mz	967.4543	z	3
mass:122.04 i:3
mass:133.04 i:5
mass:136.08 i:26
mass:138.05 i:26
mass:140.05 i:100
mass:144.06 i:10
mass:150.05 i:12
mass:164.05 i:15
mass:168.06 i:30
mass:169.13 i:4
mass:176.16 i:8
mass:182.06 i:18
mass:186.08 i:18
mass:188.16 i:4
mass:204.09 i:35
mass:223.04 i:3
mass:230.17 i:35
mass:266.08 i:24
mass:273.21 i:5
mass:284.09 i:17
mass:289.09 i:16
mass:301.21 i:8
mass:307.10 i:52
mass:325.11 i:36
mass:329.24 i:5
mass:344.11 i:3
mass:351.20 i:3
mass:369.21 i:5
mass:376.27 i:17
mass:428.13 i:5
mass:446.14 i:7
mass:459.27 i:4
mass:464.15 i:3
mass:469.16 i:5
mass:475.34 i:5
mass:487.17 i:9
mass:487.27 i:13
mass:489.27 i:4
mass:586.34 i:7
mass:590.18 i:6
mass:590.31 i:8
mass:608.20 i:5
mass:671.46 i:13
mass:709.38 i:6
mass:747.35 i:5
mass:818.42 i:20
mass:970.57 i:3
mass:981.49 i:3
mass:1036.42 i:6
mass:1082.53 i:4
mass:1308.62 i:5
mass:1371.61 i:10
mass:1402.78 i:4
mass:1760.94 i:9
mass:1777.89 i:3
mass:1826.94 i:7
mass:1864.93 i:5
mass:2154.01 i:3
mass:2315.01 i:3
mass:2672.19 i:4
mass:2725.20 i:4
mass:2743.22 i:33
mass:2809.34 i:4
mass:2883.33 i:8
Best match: unknown
Observed mass: 2899.341 Da

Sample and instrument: Species: Nematostella vectensis. Experimental condition: material: decellularized mesoglea (extracellular matrix). Proteolysis: trypsin. Instrument: Q Exactive.